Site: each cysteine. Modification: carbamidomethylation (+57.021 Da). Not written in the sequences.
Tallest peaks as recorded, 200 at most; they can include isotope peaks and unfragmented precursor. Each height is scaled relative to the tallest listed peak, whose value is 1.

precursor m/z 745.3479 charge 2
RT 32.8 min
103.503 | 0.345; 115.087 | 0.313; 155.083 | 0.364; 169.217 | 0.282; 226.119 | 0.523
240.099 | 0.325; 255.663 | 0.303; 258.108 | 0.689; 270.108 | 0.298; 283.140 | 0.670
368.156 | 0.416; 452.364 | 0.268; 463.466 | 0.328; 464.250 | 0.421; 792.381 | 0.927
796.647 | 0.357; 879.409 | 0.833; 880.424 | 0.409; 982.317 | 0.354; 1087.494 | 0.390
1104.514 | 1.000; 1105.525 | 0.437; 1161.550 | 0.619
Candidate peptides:
1. EGAAGPQSGEAATSTR | 90%
Calculated monoisotopic mass: 1488.6805 Da
Cleavages seen: 6 of 15
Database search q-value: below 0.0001
Protein: J domain-containing protein (LtaPh_3651100, A0A640L1D4)
Precursor neutral mass: 1488.681 Da
Order not shown by the fragments: E1-A3, P6-Q7, G9-A12, T13-R16
Peaks accounted for: 464.250 y_4, 792.381 y_8, 879.409 y_9, 1104.514 y_11, 1161.550 y_12, 258.108 b_3, 1087.494 y_11-NH3, 240.099 b_3-H2O, 368.156 b_5-H2O, 155.083 int GP, 226.119 int PQ, 283.140 int GPQ, 1105.525 y_11 isotope

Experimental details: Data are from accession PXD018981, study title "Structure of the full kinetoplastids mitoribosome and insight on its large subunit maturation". Species in the dataset: Leishmania tarentolae and Trypanosoma cruzi cruzi. The digesting enzyme was trypsin. Spectra were acquired by HCD fragmentation; the instrument was Q Exactive.